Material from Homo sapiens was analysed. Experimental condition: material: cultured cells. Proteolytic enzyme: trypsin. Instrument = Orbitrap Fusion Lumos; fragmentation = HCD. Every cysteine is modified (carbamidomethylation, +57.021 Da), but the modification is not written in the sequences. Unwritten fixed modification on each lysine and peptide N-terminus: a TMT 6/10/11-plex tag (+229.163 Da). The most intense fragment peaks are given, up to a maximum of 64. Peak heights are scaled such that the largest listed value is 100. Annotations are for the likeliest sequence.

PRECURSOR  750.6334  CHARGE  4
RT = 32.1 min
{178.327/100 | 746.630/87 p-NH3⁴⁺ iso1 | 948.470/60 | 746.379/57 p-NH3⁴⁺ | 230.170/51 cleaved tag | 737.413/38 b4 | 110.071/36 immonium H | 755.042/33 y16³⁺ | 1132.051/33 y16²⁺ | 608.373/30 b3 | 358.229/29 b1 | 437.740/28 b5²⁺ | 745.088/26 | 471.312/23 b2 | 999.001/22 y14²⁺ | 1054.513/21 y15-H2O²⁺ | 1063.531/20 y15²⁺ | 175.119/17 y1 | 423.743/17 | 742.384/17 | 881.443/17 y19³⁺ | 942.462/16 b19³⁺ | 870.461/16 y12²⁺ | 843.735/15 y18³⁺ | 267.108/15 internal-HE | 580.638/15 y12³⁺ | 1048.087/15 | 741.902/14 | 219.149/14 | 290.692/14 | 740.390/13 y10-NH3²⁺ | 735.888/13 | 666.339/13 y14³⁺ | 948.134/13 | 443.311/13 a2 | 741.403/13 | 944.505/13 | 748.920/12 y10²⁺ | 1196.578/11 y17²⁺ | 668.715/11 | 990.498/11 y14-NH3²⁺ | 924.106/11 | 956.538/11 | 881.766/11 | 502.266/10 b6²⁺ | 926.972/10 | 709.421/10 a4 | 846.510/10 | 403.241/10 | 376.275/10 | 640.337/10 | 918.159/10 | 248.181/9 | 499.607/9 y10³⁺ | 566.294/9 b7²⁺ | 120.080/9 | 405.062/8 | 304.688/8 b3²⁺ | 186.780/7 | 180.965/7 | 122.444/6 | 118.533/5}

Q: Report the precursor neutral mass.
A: (m/z − 1.00728) × 4 = 2998.504 Da.

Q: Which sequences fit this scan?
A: QIHEHEQENELREQMSGYKR - high

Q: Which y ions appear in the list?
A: y1, y10, y12, y14, y15, y16, y17, y18 and y19.

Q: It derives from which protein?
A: Serine/threonine-protein kinase TAO3 (TAOK3, Q9H2K8), residues 447 to 466.